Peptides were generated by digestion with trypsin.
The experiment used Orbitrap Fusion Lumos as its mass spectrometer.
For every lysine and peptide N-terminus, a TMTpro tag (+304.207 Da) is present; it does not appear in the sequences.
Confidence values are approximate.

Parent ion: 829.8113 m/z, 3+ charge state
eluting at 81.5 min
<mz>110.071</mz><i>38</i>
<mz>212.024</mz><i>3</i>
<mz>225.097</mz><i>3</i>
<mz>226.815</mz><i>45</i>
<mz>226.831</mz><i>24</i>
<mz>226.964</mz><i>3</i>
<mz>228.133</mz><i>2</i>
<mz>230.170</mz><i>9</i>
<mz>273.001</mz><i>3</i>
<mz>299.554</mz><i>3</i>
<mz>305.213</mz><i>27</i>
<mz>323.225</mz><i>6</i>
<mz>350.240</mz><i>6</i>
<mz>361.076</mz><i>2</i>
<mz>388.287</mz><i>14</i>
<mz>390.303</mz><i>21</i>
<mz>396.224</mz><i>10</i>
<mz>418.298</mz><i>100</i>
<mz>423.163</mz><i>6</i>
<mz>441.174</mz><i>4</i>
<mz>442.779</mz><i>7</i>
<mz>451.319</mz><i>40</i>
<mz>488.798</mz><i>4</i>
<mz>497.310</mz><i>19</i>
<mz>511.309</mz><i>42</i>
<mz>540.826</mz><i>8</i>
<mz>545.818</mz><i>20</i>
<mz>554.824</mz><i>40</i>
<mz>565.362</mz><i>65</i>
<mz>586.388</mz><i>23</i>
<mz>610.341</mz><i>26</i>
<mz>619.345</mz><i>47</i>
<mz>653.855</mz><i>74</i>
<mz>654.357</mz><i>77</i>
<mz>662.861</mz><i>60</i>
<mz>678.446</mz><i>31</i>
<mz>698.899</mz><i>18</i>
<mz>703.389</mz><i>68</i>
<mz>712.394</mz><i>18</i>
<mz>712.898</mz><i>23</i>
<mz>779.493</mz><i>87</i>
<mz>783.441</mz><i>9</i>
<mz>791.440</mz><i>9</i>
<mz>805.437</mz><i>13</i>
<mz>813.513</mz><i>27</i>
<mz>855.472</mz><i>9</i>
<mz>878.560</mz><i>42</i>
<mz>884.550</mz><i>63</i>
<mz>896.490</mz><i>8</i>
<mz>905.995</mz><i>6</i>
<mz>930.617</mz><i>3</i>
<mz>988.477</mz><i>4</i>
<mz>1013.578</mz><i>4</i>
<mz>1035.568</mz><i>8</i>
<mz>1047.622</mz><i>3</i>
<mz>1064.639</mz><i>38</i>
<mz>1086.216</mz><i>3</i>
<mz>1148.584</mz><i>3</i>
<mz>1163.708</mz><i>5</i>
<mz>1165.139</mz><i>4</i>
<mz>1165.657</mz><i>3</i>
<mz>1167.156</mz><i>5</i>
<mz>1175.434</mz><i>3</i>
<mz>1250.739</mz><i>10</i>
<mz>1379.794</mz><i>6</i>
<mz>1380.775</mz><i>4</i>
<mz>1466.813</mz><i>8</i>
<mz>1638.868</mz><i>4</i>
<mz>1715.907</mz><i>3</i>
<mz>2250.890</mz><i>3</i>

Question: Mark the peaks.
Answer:
- y1, 451.32
- y2, 565.36
- y3, 678.45
- y4, 779.49
- y5, 878.56
- y6, 1064.64
- y7, 1163.71
- y8, 1250.74
- y9, 1379.79
- y10, 1466.81
- y16²⁺, 1035.57
- b1, 418.30
- b3, 586.39
- b5, 813.51
- b6, 884.55
- b7²⁺, 511.31
- b8²⁺, 554.82
- b9²⁺, 619.35
- b10²⁺, 662.86
- b11²⁺, 712.39
- b12²⁺, 805.44
- y6-NH3, 1047.62
- b8-H2O²⁺, 545.82
- b9-H2O²⁺, 610.34
- b10-H2O²⁺, 653.86
- b11-H2O²⁺, 703.39
- b14-H2O²⁺, 896.49
- a1, 390.30
- internal HS, 225.10
- internal LN, 228.13
- internal PALN, 396.22
- internal HSES, 441.17
- Imm-H, 110.07
- intact tag, 305.21
- b10-H2O²⁺ 13C, 654.36
- b11²⁺ 13C, 712.90

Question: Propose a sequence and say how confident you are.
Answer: {"IPALNAHSESVWVTLNK": "99%"}

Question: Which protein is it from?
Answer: Aspartate-semialdehyde dehydrogenase (asd, Q6MQI2), residues 228 to 244.

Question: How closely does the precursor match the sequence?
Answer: The computed m/z is 829.8120; the error is therefore -0.9 ppm.

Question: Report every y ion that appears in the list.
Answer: y1, y2, y3, y4, y5, y6, y7, y8, y9, y10 and y16.